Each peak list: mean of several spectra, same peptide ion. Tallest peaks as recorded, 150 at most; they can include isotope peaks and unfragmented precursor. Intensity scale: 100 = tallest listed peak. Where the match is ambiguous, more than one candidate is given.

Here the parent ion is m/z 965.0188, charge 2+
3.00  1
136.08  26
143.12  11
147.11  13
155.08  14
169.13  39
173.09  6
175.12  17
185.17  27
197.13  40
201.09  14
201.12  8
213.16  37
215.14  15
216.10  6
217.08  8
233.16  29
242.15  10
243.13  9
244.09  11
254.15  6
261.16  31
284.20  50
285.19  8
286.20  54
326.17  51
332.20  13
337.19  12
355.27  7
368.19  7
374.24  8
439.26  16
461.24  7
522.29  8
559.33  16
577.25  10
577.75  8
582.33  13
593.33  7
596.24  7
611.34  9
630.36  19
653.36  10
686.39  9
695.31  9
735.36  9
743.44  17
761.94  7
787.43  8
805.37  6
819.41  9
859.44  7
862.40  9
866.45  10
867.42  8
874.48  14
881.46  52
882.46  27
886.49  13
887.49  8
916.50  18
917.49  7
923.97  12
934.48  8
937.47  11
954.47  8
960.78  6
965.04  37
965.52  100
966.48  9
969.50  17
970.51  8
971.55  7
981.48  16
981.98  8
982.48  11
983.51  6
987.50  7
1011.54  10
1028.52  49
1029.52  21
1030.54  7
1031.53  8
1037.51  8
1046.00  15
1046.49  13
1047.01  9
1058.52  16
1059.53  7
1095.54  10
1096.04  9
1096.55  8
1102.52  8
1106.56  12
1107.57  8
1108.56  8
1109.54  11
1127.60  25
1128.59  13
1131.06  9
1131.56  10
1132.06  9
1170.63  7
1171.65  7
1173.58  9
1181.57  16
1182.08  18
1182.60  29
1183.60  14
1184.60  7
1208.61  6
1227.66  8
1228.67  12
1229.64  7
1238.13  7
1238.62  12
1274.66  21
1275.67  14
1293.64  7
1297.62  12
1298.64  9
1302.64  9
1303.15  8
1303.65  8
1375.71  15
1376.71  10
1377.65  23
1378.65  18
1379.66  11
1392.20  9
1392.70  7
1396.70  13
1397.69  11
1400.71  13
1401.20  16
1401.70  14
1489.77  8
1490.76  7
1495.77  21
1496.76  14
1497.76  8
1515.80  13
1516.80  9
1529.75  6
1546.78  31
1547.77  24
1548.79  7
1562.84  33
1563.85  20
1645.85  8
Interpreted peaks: 147.11 = y1+ +K; 582.33 = y5+; 653.36 = y6+ +A; 881.46 = y8+ +PM; 1028.52 = y9+ +F; 1127.60 = y10+ +V; 1274.66 = y11+ +F; 1375.71 = y12+ +T; 1489.77 = y13+ +N; 1546.78 = y14+ +G; 1645.85 = y15+ +V; 213.16 = b2+ +LV; 284.20 = b3+ +A; 1529.75 = y14-NH3+; 185.17 = a2+; 136.08 = Imm-Y; 285.19 = b3+ iso1; 882.46 = y8+ iso1; 1029.52 = y9+ iso1; 1030.54 = y9+ iso2; 1031.53 = y9+ iso3; 1128.59 = y10+ iso1; 1275.67 = y11+ iso1; 1376.71 = y12+ iso1; 1490.76 = y13+ iso1; 1547.77 = y14+ iso1; 1548.79 = y14+ iso2
Best hit: LVAVGNTFVFPMAGYSKK
Assignment confidence: firm, 99%
Elemental formula: C91H141N21O23S | Theoretical neutral mass: 1928.0230 Da | Backbone bonds with an ion: 12 of 17 | Protein match: Lipoprotein 28 (nlpA, P04846) | Position in protein: 104-121 | Species: Escherichia coli

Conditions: The sample analysed here came from Escherichia coli. Ion dissociation was performed by HCD.